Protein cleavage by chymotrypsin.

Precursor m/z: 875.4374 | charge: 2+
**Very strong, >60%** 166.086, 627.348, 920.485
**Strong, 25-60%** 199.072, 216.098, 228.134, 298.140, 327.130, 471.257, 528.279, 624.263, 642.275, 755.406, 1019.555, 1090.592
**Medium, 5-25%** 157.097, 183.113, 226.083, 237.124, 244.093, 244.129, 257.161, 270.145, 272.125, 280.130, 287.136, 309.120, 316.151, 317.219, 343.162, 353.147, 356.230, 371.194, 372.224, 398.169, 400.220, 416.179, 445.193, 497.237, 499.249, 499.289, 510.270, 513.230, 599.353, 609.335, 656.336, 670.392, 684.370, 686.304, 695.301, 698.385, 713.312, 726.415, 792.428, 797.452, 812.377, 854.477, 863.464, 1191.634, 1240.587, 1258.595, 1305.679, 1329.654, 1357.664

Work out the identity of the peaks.
y1: 166.086
y2: 237.124
y8: 792.428
y9: 863.464
y10: 920.485
y11: 1019.555
y12: 1090.592
y13: 1191.634
y14: 1305.679
b3: 316.151
b4: 445.193
b13: 1258.595
b14: 1357.664
b2-H2O: 199.072
b3-H2O: 298.140
b6-H2O: 642.275
b7-H2O: 713.312
b8-H2O: 812.377
b13-H2O: 1240.587
internal AVG: 228.134
internal GAK: 257.161
internal DGV: 272.125
internal NTA: 287.136
internal VEN: 343.162
internal VGAK: 356.230
internal DGVV: 371.194
internal KDGV: 400.220
internal ENTA: 416.179

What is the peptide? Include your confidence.
ESVENTAVGAKDGVVGAF
Probability: 99%

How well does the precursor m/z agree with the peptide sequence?
The calculated value is m/z 875.4363, and the resulting error is +1.2 ppm.